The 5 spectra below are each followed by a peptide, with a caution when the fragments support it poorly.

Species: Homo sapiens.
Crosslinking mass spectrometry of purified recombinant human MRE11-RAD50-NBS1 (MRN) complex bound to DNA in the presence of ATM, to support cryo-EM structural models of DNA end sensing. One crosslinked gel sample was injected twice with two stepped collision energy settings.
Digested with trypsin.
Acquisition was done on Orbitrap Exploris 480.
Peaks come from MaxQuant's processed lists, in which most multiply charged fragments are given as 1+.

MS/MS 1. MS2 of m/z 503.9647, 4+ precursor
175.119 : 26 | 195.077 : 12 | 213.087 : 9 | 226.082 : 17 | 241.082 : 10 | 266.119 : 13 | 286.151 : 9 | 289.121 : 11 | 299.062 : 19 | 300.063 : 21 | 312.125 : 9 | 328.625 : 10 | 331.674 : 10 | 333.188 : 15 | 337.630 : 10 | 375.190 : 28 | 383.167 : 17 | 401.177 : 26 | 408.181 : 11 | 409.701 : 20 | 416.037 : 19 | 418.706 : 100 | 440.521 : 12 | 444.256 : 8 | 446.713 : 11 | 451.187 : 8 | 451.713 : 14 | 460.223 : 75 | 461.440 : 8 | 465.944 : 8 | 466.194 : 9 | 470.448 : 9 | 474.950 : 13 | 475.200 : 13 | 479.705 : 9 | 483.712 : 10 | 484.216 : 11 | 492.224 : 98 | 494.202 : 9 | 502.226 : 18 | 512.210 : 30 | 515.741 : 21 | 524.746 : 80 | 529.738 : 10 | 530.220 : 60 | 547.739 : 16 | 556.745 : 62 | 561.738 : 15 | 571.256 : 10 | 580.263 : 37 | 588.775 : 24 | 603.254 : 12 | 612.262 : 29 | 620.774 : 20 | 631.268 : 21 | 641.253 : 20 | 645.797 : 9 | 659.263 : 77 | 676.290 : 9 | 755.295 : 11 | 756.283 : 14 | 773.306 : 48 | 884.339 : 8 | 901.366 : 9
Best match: ERDEENQEM(cam)SSC(cam)KSAR
Chance of being right: 50%
Other candidates: ERDEENQEMSSC(cam)K(cam)SAR (25%); other (25%)
These differ only in where the modification sits.
Matched peaks, assuming the first:
175.119 : 26 (y1) | 195.077 : 12 (unknown) | 213.087 : 9 (unknown) | 226.082 : 17 (unknown) | 241.082 : 10 (unknown) | 266.119 : 13 (unknown) | 286.151 : 9 (b2) | 289.121 : 11 (unknown) | 299.062 : 19 (unknown) | 300.063 : 21 (unknown) | 312.125 : 9 (unknown) | 328.625 : 10 (unknown) | 331.674 : 10 (unknown) | 333.188 : 15 (y3) | 337.630 : 10 (unknown) | 375.190 : 28 (unknown) | 383.167 : 17 (b3-H2O) | 401.177 : 26 (b3) | 408.181 : 11 (unknown) | 409.701 : 20 (unknown) | 416.037 : 19 (unknown) | 418.706 : 100 (unknown) | 440.521 : 12 (unknown) | 444.256 : 8 (y4-NH3) | 446.713 : 11 (unknown) | 451.187 : 8 (b7²⁺) | 451.713 : 14 (unknown) | 460.223 : 75 (unknown) | 461.440 : 8 (unknown) | 465.944 : 8 (unknown) | 466.194 : 9 (unknown) | 470.448 : 9 (unknown) | 474.950 : 13 (unknown) | 475.200 : 13 (unknown) | 479.705 : 9 (unknown) | 483.712 : 10 (y8-NH3²⁺) | 484.216 : 11 (y8-NH3²⁺+i) | 492.224 : 98 (y8²⁺) | 494.202 : 9 (unknown) | 502.226 : 18 (a4) | 512.210 : 30 (b4-H2O) | 515.741 : 21 (unknown) | 524.746 : 80 (unknown) | 529.738 : 10 (unknown) | 530.220 : 60 (b4) | 547.739 : 16 (y9-H2O²⁺) | 556.745 : 62 (y9²⁺) | 561.738 : 15 (unknown) | 571.256 : 10 (unknown) | 580.263 : 37 (unknown) | 588.775 : 24 (unknown) | 603.254 : 12 (unknown) | 612.262 : 29 (y10-NH3²⁺) | 620.774 : 20 (y10²⁺) | 631.268 : 21 (a5) | 641.253 : 20 (b5-H2O) | 645.797 : 9 (unknown) | 659.263 : 77 (b5) | 676.290 : 9 (unknown) | 755.295 : 11 (b6-H2O) | 756.283 : 14 (b6-NH3) | 773.306 : 48 (b6) | 884.339 : 8 (unknown) | 901.366 : 9 (b7)

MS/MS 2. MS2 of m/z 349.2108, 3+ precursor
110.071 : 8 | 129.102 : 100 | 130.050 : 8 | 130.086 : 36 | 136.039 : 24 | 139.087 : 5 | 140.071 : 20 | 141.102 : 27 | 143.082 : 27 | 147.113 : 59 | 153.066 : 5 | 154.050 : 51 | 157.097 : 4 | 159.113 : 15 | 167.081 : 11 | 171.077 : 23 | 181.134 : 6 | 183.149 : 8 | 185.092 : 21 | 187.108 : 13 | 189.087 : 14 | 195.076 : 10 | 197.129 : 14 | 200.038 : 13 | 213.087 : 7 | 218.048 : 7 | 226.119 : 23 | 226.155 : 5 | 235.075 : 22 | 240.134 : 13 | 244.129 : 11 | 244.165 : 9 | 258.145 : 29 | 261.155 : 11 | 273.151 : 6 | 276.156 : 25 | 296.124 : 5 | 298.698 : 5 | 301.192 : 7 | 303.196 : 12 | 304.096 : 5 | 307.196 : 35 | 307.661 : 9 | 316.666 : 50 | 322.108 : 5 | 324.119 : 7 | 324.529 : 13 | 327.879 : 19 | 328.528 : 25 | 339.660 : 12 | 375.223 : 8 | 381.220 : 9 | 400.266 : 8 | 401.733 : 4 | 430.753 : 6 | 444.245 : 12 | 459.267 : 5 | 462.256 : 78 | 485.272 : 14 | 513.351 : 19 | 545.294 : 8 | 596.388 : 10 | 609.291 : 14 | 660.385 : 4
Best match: K(cam)VTM(ox)LRPK
Chance of being right: 35%
Other candidates: other (65%)
Matched peaks:
110.071 : 8 (unknown) | 129.102 : 100 (y1-H2O) | 130.050 : 8 (unknown) | 130.086 : 36 (y1-NH3) | 136.039 : 24 (unknown) | 139.087 : 5 (unknown) | 140.071 : 20 (unknown) | 141.102 : 27 (unknown) | 143.082 : 27 (unknown) | 147.113 : 59 (y1) | 153.066 : 5 (unknown) | 154.050 : 51 (unknown) | 157.097 : 4 (unknown) | 159.113 : 15 (unknown) | 167.081 : 11 (unknown) | 171.077 : 23 (unknown) | 181.134 : 6 (unknown) | 183.149 : 8 (unknown) | 185.092 : 21 (unknown) | 187.108 : 13 (unknown) | 189.087 : 14 (unknown) | 195.076 : 10 (unknown) | 197.129 : 14 (unknown) | 200.038 : 13 (unknown) | 213.087 : 7 (unknown) | 218.048 : 7 (unknown) | 226.119 : 23 (unknown) | 226.155 : 5 (y2-H2O) | 235.075 : 22 (unknown) | 240.134 : 13 (unknown) | 244.129 : 11 (unknown) | 244.165 : 9 (y2) | 258.145 : 29 (unknown) | 261.155 : 11 (unknown) | 273.151 : 6 (unknown) | 276.156 : 25 (unknown) | 296.124 : 5 (unknown) | 298.698 : 5 (unknown) | 301.192 : 7 (unknown) | 303.196 : 12 (unknown) | 304.096 : 5 (unknown) | 307.196 : 35 (unknown) | 307.661 : 9 (unknown) | 316.666 : 50 (unknown) | 322.108 : 5 (unknown) | 324.119 : 7 (unknown) | 324.529 : 13 (unknown) | 327.879 : 19 (precursor-CH4SO³⁺) | 328.528 : 25 (unknown) | 339.660 : 12 (unknown) | 375.223 : 8 (unknown) | 381.220 : 9 (y6²⁺) | 400.266 : 8 (y3) | 401.733 : 4 (b6²⁺) | 430.753 : 6 (y7²⁺) | 444.245 : 12 (unknown) | 459.267 : 5 (unknown) | 462.256 : 78 (unknown) | 485.272 : 14 (unknown) | 513.351 : 19 (y4) | 545.294 : 8 (unknown) | 596.388 : 10 (y5-CH4SO) | 609.291 : 14 (unknown) | 660.385 : 4 (y5)

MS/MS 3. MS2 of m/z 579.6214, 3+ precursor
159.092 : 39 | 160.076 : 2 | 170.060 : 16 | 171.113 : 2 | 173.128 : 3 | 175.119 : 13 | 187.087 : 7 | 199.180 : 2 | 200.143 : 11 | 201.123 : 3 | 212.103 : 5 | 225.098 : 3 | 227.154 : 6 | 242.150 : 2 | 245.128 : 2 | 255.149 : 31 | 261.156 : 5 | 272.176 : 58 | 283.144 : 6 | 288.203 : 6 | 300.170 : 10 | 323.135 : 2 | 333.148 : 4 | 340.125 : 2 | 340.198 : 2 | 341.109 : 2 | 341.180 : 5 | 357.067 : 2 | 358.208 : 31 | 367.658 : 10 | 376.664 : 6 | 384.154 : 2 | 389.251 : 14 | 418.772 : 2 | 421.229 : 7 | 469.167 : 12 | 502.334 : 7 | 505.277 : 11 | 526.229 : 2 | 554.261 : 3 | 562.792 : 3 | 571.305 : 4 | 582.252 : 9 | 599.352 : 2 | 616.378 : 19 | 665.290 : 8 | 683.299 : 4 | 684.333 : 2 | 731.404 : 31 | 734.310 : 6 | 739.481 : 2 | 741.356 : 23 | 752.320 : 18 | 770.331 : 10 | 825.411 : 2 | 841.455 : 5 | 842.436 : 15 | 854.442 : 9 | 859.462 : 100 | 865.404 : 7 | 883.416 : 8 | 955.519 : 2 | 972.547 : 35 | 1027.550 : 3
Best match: not identified

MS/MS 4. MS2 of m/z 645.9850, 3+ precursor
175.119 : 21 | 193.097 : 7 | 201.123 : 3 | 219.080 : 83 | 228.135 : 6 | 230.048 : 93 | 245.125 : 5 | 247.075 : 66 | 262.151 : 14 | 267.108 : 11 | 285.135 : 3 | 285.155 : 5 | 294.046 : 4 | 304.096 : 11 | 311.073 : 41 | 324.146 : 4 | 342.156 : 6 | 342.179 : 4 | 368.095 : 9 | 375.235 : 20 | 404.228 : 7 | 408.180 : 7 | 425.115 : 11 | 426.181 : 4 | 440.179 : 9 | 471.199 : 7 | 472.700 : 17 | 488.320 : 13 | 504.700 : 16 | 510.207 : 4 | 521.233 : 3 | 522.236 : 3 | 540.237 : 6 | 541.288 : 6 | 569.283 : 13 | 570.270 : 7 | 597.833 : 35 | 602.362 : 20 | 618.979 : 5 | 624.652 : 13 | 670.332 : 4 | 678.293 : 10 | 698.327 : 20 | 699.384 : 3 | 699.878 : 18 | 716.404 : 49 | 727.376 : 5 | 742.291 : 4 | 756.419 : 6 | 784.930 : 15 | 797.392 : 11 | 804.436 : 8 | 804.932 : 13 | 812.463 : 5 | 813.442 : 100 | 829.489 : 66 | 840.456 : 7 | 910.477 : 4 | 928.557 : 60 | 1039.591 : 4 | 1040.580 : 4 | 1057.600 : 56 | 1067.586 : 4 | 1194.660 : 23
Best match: M(diox)M(ox)GGLGFHEVLNNLISR
Chance of being right: 90%
Matched peaks:
175.119 : 21 (y1) | 193.097 : 7 (unknown) | 201.123 : 3 (internal-IS) | 219.080 : 83 (unknown) | 228.135 : 6 (internal-LN) | 230.048 : 93 (unknown) | 245.125 : 5 (y2-NH3) | 247.075 : 66 (b2-CH4SO) | 262.151 : 14 (y2) | 267.108 : 11 (internal-HE) | 285.135 : 3 (internal-FH) | 285.155 : 5 (internal-GGLG) | 294.046 : 4 (unknown) | 304.096 : 11 (b3-CH4SO) | 311.073 : 41 (b2) | 324.146 : 4 (unknown) | 342.156 : 6 (internal-GFH) | 342.179 : 4 (internal-LNN) | 368.095 : 9 (b3) | 375.235 : 20 (y3) | 404.228 : 7 (unknown) | 408.180 : 7 (unknown) | 425.115 : 11 (b4) | 426.181 : 4 (unknown) | 440.179 : 9 (b8²⁺) | 471.199 : 7 (internal-GFHE) | 472.700 : 17 (unknown) | 488.320 : 13 (y4) | 504.700 : 16 (b9²⁺) | 510.207 : 4 (unknown) | 521.233 : 3 (unknown) | 522.236 : 3 (unknown) | 540.237 : 6 (unknown) | 541.288 : 6 (unknown) | 569.283 : 13 (unknown) | 570.270 : 7 (unknown) | 597.833 : 35 (y10²⁺) | 602.362 : 20 (y5) | 618.979 : 5 (unknown) | 624.652 : 13 (precursor-CH4SO³⁺) | 670.332 : 4 (unknown) | 678.293 : 10 (b7-CH4SO) | 698.327 : 20 (unknown) | 699.384 : 3 (y6-NH3) | 699.878 : 18 (y12²⁺) | 716.404 : 49 (y6) | 727.376 : 5 (unknown) | 742.291 : 4 (b7) | 756.419 : 6 (y13²⁺) | 784.930 : 15 (y14²⁺) | 797.392 : 11 (unknown) | 804.436 : 8 (y15-H2O²⁺) | 804.932 : 13 (y15-NH3²⁺) | 812.463 : 5 (y7-NH3) | 813.442 : 100 (y15²⁺) | 829.489 : 66 (y7) | 840.456 : 7 (unknown) | 910.477 : 4 (unknown) | 928.557 : 60 (y8) | 1039.591 : 4 (y9-H2O) | 1040.580 : 4 (y9-NH3) | 1057.600 : 56 (y9) | 1067.586 : 4 (unknown) | 1194.660 : 23 (y10)

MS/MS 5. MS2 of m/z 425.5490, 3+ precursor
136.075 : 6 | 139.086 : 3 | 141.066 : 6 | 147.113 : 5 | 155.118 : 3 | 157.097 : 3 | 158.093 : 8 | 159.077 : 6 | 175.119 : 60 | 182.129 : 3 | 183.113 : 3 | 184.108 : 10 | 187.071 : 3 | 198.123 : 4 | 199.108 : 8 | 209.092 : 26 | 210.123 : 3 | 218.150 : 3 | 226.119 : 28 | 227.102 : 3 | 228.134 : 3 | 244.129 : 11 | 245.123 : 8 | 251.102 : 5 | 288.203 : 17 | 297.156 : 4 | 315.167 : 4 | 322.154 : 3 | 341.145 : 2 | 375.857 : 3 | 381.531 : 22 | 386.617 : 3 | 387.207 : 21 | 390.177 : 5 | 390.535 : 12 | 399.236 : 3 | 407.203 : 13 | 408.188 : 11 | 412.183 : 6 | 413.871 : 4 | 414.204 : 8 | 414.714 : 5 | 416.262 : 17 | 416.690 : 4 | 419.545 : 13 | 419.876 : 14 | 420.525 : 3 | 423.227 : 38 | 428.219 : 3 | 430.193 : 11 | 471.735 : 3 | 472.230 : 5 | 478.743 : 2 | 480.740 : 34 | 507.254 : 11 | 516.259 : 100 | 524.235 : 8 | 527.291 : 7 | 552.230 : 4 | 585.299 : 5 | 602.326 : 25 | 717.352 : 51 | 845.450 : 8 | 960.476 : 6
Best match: DKADKDE(cam)QIR
Chance of being right: 75%
Other candidates: other (25%)
Matched peaks:
136.075 : 6 (unknown) | 139.086 : 3 (unknown) | 141.066 : 6 (unknown) | 147.113 : 5 (unknown) | 155.118 : 3 (unknown) | 157.097 : 3 (unknown) | 158.093 : 8 (y1-NH3) | 159.077 : 6 (internal-AD-CO) | 175.119 : 60 (y1) | 182.129 : 3 (unknown) | 183.113 : 3 (unknown) | 184.108 : 10 (unknown) | 187.071 : 3 (internal-AD) | 198.123 : 4 (unknown) | 199.108 : 8 (unknown) | 209.092 : 26 (unknown) | 210.123 : 3 (unknown) | 218.150 : 3 (unknown) | 226.119 : 28 (b2-H2O) | 227.102 : 3 (b2-NH3) | 228.134 : 3 (unknown) | 244.129 : 11 (b2) | 245.123 : 8 (unknown) | 251.102 : 5 (unknown) | 288.203 : 17 (y2) | 297.156 : 4 (b3-H2O) | 315.167 : 4 (b3) | 322.154 : 3 (unknown) | 341.145 : 2 (unknown) | 375.857 : 3 (unknown) | 381.531 : 22 (unknown) | 386.617 : 3 (unknown) | 387.207 : 21 (y9³⁺) | 390.177 : 5 (unknown) | 390.535 : 12 (unknown) | 399.236 : 3 (y3-NH3) | 407.203 : 13 (unknown) | 408.188 : 11 (unknown) | 412.183 : 6 (b4-H2O) | 413.871 : 4 (unknown) | 414.204 : 8 (unknown) | 414.714 : 5 (y6-NH3²⁺) | 416.262 : 17 (y3) | 416.690 : 4 (unknown) | 419.545 : 13 (precursor-H2O³⁺) | 419.876 : 14 (precursor-NH3³⁺) | 420.525 : 3 (unknown) | 423.227 : 38 (y6²⁺) | 428.219 : 3 (unknown) | 430.193 : 11 (b4) | 471.735 : 3 (y7-H2O²⁺) | 472.230 : 5 (y7-NH3²⁺) | 478.743 : 2 (unknown) | 480.740 : 34 (y7²⁺) | 507.254 : 11 (y8-H2O²⁺) | 516.259 : 100 (y8²⁺) | 524.235 : 8 (unknown) | 527.291 : 7 (unknown) | 552.230 : 4 (unknown) | 585.299 : 5 (y4-NH3) | 602.326 : 25 (y4) | 717.352 : 51 (y5) | 845.450 : 8 (y6) | 960.476 : 6 (y7)